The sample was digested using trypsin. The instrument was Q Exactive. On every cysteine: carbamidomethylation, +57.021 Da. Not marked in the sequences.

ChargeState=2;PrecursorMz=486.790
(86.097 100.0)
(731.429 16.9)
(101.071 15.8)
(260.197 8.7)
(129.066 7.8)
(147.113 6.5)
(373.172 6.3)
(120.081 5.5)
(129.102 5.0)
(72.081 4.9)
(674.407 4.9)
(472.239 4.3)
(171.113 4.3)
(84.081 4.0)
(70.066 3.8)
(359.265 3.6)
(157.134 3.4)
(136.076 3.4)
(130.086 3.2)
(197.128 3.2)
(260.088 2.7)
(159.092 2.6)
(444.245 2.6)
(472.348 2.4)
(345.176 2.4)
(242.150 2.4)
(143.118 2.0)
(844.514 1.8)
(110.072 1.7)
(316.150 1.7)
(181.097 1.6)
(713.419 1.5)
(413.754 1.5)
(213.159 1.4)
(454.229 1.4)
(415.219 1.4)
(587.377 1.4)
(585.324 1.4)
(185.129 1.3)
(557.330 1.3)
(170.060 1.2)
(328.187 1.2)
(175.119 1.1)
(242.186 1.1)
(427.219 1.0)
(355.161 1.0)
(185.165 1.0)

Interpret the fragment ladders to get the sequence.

Precursor m/z = 486.790, charge = 2+, neutral mass = 971.565 Da.

y series, C-terminal end first, starting from the mass of water plus a proton (19.018):
y1 147.113: +128.095 = K
y2 260.197: +113.084 = L/I
y3 359.265: +99.068 = V
y4 472.348: +113.083 = L/I
y5 587.377: +115.029 = D
y6 674.407: +87.030 = S
y7 731.429: +57.022 = G
y8 844.514: +113.085 = L/I
What remains between the final y ion and the whole peptide (MH+)? 128.06 = a gap consistent with Q, or A + G

b ions read from the N-terminal end; the starting point is a proton (1.007):
b? 129.066: +128.059 = a gap consistent with Q, or A + G
b? 242.150: +113.084 = L/I

Sequence with mass gaps: (128.059 Da)LGSDLVLK. L = Leu or Ile.

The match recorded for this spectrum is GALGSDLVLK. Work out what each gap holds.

128.059 Da is GA, whose residues add up to 128.059.
The peptide's calculated mass is 971.565 Da.

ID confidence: 99%
Matched peaks:
86.10 → Imm-L/I
731.43 → y7
101.07 → a2
260.20 → y2
129.07 → b2
147.11 → y1
373.17 → internal-LGSD
129.10 → y1-H2O
72.08 → Imm-V
674.41 → y6
171.11 → internal-LG
84.08 → Imm-K-NH3
359.27 → y3
157.13 → internal-AL-CO
130.09 → y1-NH3
260.09 → internal-GSD
472.35 → y4
242.15 → b3
143.12 → internal-LG-CO
844.51 → y8
316.15 → internal-SDL
713.42 → y7-H2O
413.75 → y8-H2O++
213.16 → internal-LV
415.22 → internal-SDLV
587.38 → y5
185.13 → internal-AL
328.19 → internal-DLV
242.19 → y2-H2O
185.17 → internal-LV-CO